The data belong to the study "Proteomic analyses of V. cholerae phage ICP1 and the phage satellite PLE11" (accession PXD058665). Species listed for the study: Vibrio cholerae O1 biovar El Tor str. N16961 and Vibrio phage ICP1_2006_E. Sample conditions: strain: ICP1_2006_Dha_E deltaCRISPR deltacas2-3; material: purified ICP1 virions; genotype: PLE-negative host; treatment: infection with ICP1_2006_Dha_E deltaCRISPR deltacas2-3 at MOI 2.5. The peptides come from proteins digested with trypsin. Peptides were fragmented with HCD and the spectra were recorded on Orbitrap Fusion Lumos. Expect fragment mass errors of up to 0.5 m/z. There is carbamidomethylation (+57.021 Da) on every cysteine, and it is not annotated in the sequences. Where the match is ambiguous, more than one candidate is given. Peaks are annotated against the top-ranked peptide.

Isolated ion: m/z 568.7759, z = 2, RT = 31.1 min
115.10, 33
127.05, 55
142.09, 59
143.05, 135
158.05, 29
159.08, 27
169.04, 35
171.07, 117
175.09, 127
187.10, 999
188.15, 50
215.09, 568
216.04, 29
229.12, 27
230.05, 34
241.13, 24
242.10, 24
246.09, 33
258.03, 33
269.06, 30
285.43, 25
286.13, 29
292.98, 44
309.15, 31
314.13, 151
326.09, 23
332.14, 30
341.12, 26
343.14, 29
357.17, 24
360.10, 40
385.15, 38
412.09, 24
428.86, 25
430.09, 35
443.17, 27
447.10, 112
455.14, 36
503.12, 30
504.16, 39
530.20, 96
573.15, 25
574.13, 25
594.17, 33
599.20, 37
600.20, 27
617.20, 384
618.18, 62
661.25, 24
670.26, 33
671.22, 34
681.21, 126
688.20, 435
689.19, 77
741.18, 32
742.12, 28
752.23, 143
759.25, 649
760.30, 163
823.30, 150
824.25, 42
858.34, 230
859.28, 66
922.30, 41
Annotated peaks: y1-NH3 158.05; y1 175.09; a2 187.10; b2 215.09; y2-NH3 229.12; y2 246.09; a3 286.13; b3 314.13; y6(2+) 341.12; y3-NH3 343.14; a4 357.17; y3 360.10; b4 385.15; y8(2+) 412.09; y4-NH3 430.09; y4 447.10; y5 594.17; y6 681.21; y7 752.23; b8-H2O 759.25; b8-H2O M+1 760.30; y8 823.30; y8 M+1 824.25; y9 922.30
ID: DVVAASM[+15.9949]SNAR
Est. probability: 99%
Calculated mass: 1135.5292 Da
Bond coverage: 9 of 10
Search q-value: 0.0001
Order taken from the database: D1-V2